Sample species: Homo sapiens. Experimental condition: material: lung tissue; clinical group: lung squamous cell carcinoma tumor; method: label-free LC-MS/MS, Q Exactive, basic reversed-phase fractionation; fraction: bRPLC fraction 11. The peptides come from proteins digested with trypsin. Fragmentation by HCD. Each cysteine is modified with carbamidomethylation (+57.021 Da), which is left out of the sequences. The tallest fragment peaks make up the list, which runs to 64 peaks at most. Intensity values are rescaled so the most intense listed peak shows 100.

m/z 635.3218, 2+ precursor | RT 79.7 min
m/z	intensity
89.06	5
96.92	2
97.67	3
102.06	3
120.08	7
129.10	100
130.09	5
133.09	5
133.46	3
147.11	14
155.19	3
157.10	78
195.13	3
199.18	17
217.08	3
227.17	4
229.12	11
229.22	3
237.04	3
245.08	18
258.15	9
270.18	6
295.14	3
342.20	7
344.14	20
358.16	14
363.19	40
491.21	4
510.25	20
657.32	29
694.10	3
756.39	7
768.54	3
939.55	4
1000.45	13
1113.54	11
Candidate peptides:
1) [+43.0058]-LLDEVFFSEK, probability 99%
PTMs: carbamylation on the N-terminus
Chemical formula: C59H88N12O19
Error: +0.1 ppm
Explained intensity: 86%
Species: Homo sapiens
Measured neutral mass: 1268.629 Da
Residues whose order the peaks leave open: D3-E4, S8-E9
Peak identities:
147.11	y1
363.19	y3
510.25	y4
657.32	y5
756.39	y6
1000.45	y8
1113.54	y9
157.10	b1
270.18	b2
130.09	y1-NH3
258.15	y2-H2O
129.10	a1
217.08	internal SE
229.12	internal LD
245.08	internal DE
295.14	internal FF
344.14	internal DEV
358.16	internal LDE
491.21	internal DEVF
102.06	imm. E
120.08	imm. F